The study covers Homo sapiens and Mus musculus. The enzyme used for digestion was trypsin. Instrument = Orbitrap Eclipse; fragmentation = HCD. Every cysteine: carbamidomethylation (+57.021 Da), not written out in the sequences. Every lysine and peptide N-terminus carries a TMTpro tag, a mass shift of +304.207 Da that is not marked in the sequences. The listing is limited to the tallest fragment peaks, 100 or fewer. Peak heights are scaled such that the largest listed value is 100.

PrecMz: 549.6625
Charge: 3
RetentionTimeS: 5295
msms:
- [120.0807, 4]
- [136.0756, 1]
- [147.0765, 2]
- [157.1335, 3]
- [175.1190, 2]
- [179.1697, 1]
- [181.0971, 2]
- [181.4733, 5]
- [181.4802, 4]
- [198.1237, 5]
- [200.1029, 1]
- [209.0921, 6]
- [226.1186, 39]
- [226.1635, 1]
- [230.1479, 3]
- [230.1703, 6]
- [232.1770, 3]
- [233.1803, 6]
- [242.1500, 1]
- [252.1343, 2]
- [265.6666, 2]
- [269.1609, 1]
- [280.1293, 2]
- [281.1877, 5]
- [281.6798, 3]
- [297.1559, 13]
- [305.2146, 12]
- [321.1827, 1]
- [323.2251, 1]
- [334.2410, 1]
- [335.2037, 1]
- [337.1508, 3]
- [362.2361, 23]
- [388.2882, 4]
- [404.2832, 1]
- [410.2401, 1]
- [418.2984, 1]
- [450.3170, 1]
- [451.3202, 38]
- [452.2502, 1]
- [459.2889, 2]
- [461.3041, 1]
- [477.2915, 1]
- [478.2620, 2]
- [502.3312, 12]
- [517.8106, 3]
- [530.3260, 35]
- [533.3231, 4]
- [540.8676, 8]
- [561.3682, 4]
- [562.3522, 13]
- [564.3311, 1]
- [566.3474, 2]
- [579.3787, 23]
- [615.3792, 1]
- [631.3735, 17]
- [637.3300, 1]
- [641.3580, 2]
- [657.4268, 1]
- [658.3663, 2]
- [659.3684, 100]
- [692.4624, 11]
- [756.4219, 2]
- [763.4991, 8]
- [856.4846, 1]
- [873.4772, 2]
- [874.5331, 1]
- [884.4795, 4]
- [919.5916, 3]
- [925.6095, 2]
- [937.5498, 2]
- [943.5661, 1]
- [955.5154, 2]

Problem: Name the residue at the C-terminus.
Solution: K, that is, lysine.

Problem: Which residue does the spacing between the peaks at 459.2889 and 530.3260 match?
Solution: That is a gap of 71.0371, so it matches alanine (A) (residue mass 71.0371).

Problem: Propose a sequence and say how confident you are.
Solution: GPAEPQALQK
Posterior probability: 0.99

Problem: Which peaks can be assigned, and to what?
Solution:
659.3684  b(4)
226.1186  internal-PQ
451.3202  y(1)
530.3260  b(3)
362.2361  b(1)
579.3787  y(2)
631.3735  a(4)
562.3522  y(2)-NH3
297.1559  internal-PQA
502.3312  a(3)
305.2146  intact tag
692.4624  y(3)
763.4991  y(4)
198.1237  internal-PQ-CO
561.3682  y(2)-H2O
884.4795  b(6)
281.6798  y(2)-NH3²⁺
955.5154  b(7)
641.3580  b(4)-H2O
756.4219  b(5)
459.2889  b(2)
856.4846  a(6)
226.1635  y(1)²⁺
200.1029  internal-QA
410.2401  internal-PQAL
874.5331  y(5)-NH3
242.1500  internal-LQ
334.2410  a(1)